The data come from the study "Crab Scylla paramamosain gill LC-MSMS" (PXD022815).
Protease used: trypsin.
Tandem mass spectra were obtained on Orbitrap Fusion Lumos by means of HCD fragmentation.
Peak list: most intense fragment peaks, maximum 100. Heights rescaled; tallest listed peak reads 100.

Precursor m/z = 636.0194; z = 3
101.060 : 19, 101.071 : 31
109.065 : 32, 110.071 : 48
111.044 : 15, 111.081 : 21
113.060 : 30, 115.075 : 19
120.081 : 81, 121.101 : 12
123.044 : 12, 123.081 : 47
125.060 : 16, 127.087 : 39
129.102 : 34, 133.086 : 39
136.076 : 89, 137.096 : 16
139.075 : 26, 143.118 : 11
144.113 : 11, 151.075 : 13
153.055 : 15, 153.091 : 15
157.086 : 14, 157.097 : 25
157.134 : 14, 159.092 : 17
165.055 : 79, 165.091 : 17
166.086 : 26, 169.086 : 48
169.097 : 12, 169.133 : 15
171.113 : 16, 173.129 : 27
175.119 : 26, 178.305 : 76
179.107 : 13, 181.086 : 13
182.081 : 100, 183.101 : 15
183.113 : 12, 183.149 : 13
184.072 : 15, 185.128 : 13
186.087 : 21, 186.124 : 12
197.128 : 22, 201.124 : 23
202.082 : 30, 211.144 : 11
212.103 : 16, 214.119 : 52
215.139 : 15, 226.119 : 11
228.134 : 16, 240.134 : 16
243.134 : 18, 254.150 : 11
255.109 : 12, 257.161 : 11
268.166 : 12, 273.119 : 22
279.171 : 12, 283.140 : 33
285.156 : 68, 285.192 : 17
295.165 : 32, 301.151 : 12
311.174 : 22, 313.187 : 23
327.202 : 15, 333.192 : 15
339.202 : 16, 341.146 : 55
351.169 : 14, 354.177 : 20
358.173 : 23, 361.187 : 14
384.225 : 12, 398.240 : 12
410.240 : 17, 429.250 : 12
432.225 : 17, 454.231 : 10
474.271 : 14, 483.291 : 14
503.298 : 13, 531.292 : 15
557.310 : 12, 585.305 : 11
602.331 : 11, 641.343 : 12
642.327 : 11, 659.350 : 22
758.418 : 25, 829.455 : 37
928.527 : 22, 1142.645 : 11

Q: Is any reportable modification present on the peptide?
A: No, nothing to report.

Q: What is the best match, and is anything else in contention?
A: VGQIGFGVAVVGGVVNSALY
Probability correct: 99%

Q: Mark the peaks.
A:
101.071	immonium Q
120.081	immonium F
129.102	a2
136.076	immonium Y
157.097	b2
182.081	y1
214.119	internal VGG
228.134	internal GVA
255.109	internal NSA-18
257.161	a3
273.119	internal NSA
283.140	internal VNS-18
285.156	b3
295.165	y2
301.151	internal VNS
313.187	internal VVN
327.202	internal GVAV
361.187	internal GFGV
398.240	b4
585.305	b6-17
602.331	b6
641.343	b7-18
642.327	b7-17
659.350	b7
758.418	b8
829.455	b9
928.527	b10